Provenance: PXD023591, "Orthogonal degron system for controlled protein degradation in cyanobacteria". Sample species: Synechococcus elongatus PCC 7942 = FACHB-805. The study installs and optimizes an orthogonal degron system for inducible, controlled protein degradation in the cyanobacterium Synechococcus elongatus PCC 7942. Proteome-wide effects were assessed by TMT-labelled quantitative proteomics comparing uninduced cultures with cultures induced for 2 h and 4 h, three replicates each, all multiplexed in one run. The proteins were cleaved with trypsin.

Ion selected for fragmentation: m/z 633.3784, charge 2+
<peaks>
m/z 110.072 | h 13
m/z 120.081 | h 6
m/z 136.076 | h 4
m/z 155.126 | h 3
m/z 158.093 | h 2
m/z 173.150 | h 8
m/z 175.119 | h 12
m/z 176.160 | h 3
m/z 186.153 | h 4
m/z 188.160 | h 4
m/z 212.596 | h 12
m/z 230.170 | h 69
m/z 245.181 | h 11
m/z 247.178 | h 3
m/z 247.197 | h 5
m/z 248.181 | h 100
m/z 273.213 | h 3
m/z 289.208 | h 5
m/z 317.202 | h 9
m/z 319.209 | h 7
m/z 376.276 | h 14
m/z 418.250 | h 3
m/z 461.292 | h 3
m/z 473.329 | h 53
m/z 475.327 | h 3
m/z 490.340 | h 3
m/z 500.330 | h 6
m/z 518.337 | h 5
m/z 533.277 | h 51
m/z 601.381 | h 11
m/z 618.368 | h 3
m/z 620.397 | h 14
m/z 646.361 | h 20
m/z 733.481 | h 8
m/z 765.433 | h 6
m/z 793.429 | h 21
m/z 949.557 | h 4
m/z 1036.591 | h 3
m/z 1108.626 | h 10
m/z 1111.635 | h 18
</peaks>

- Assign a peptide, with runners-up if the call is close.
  {"[TMT6plex]-STDIFPK[TMT6plex]": "99%"}

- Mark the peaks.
  * 120.081 = imm(F)
* 230.170 = whole tag
* 289.208 = a1+
* 317.202 = b1+
* 376.276 = y1+
* 418.250 = b2+
* 473.329 = y2+
* 533.277 = b3+
* 618.368 = a4+
* 620.397 = y3+
* 646.361 = b4+
* 733.481 = y4+
* 765.433 = a5+
* 793.429 = b5+
* 949.557 = y6+

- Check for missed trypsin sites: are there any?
  No.

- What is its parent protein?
  Photosystem II extrinsic protein V (psbV, Q31LM9), residues 127 to 133.

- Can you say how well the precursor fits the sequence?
  The theoretical value, m/z 633.3789, yields a relative error of -0.8 ppm.

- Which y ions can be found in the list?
  y1, y2, y3, y4 and y6.